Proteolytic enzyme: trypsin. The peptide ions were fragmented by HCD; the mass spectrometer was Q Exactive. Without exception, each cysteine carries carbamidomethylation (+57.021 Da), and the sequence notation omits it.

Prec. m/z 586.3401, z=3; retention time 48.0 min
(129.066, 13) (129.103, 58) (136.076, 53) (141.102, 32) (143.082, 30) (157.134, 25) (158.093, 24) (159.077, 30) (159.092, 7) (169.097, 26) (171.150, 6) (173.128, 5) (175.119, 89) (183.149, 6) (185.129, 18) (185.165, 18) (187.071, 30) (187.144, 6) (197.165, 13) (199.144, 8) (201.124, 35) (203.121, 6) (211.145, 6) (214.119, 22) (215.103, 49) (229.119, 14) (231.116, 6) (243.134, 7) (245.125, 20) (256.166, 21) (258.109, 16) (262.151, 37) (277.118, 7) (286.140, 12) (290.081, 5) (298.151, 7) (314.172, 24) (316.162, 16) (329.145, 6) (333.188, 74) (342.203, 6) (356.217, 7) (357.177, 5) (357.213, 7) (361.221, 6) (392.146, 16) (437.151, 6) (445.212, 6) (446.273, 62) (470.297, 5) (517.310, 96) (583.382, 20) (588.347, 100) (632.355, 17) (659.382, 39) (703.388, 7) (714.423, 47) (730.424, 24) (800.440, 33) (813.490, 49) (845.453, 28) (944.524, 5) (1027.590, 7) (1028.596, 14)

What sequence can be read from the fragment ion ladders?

Given a precursor m/z of 586.3401 and a charge of 3+, the neutral mass equals 1755.998 Da.

Beginning at water plus a proton (19.018), read the y ions from the C-terminus:
y1 175.119: +156.101 = R
y2 262.151: +87.032 = S
y3 333.188: +71.037 = A
y4 446.273: +113.085 = L/I
y5 517.310: +71.037 = A
y6 588.347: +71.037 = A
y7 659.382: +71.035 = A
y8 730.424: +71.042 = A
y9 845.453: +115.029 = D
y10 944.524: +99.071 = V
Last y ion to MH+: 812.48 = an unread stretch

b series from the N-terminal end, starting value H+ (1.007):
b(n) 357.213: +356.206 = an unread stretch
b(n) 470.297: +113.084 = L/I
b(n) 583.382: +113.085 = L/I
b(n) 714.423: +131.041 = M
b(n) 813.490: +99.067 = V
b(n) 1027.590: +214.100 = tentatively D + V, order unknown

These steps get as far as <gap 356.206>LLMVVDAAAALASR, leaving the gaps open. Mass does not tell L from I, so L stands for either.

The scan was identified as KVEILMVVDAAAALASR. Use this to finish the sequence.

356.206 Da is KVE, whose residues add up to 356.206.
Its calculated mass is 1755.992 Da, and the precursor gives 1755.998.

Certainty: 99%
Peak assignments: y1 = 175.119 | y2 = 262.151 | y3 = 333.188 | y4 = 446.273 | y5 = 517.310 | y6 = 588.347 | y7 = 659.382 | y8 = 730.424 | y9 = 845.453 | y10 = 944.524 | b3 = 357.213 | b4 = 470.297 | b5 = 583.382 | b6 = 714.423 | b7 = 813.490 | b9 = 1027.590 | y1-NH3 = 158.093 | y2-NH3 = 245.125 | y3-NH3 = 316.162 | b2-NH3 = 211.145 | int AA = 143.082 | int AL-CO = 157.134 | int AS = 159.077 | int VV-CO = 171.150 | int AL = 185.129 | int DA = 187.071 | int VV = 199.144 | int VE-CO = 201.124 | int MV-CO = 203.121 | int AAA = 214.119 | int VD = 215.103 | int VE = 229.119 | int MV = 231.116 | int EI = 243.134 | int AAL = 256.166 | int DAA = 258.109 | int VDA = 286.140 | int VVD = 314.172 | int DAAA = 329.145 | int VEI = 342.203 | int EIL = 356.217 | int VDAA = 357.177 | int MVVD = 445.212